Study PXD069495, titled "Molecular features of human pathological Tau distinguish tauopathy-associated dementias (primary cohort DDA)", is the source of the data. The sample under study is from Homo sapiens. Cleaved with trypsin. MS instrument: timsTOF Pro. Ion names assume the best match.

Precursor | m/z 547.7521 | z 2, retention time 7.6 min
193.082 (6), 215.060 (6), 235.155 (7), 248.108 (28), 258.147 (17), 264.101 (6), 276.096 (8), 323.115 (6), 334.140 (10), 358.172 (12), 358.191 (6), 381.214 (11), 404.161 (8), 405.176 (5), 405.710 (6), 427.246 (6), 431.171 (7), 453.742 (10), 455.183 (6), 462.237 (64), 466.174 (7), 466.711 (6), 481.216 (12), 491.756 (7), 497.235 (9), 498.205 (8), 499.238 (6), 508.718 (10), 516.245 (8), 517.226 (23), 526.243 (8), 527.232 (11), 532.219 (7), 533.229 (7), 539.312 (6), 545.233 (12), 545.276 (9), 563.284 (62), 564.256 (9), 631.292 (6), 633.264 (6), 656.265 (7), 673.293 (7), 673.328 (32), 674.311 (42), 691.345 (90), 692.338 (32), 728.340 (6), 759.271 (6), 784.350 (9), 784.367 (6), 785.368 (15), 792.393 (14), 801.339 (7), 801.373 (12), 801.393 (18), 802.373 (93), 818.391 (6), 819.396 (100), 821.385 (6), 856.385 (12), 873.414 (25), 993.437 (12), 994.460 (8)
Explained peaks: 462.237: y3 +WEK, 563.284: y4 +T, 691.345: y5 +Q, 819.396: y6 +Q, 993.437: y7 +C(pam), 497.235: y7++, 276.096: b2 +TC(pam), 404.161: b3 +Q, 532.219: b4 +Q, 633.264: b5 +T, 258.147: y2-H2O, 545.276: y4-H2O, 673.328: y5-H2O, 674.311: y5-NH3, 801.393: y6-H2O, 802.373: y6-NH3, 801.339: b6-H2O, 248.108: a2, 358.172: int. QQT, 431.171: int. C(pam)QQ, 545.233: int. QTWE
Possible peptides:
- TC(pam)QQTWEK, 0.99
Molecular formula: C46H71N13O16S; Monoisotopic mass: 1093.4862 Da; Precursor error: +3.1 ppm; Share of listed intensity explained: 62%; Cleavages seen: 5 of 7; Species: Homo sapiens; Measured neutral mass: 1093.490 Da; Residues whose order the peaks leave open: W6-K8